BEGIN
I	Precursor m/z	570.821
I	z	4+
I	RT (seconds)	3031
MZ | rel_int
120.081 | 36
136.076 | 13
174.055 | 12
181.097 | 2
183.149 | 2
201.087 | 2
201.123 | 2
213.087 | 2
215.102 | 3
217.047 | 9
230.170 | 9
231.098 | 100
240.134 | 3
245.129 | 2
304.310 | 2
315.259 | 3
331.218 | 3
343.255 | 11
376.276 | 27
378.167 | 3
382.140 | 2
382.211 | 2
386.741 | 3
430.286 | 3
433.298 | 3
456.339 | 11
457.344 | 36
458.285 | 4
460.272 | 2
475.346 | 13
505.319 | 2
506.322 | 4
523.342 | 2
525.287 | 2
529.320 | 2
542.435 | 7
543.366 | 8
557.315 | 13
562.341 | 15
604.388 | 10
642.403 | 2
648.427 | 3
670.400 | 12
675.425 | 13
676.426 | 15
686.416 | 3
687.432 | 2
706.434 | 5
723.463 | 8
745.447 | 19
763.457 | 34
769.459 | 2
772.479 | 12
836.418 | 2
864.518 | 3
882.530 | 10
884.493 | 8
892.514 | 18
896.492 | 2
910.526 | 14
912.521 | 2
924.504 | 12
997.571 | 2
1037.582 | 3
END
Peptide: (+229.16)-TPEIVDLYSNFPIGEK(+229.16) (99%)
Calculated monoisotopic mass: 2279.2455 Da; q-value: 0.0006; Organism: Rattus norvegicus; Observed mass: 2279.255 Da; Order not shown by the fragments: P2-E3, Y8-N10
Marked peaks: y_1 = 376.28, y_2 = 505.32, y_3 = 562.34, y_4 = 675.43, y_5 = 772.48, y_5^2 = 386.74, y_6^2 = 460.27, b_1 = 331.22, b_3 = 557.32, b_4 = 670.40, b_5 = 769.46, b_6 = 884.49, b_7 = 997.57, a_3 = 529.32, a_4 = 642.40, F immonium = 120.08, Y immonium = 136.08, tag ion = 230.17

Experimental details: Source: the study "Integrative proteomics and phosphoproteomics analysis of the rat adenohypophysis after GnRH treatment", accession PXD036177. This sample is of Rattus norvegicus origin. Conditions of this sample: material: adenohypophysis; multiplexed conditions: negative control and GnRH (gonadorelin) treated. Protease for the digest: trypsin. For these measurements the instrument was Q Exactive HF and fragmentation was done by HCD.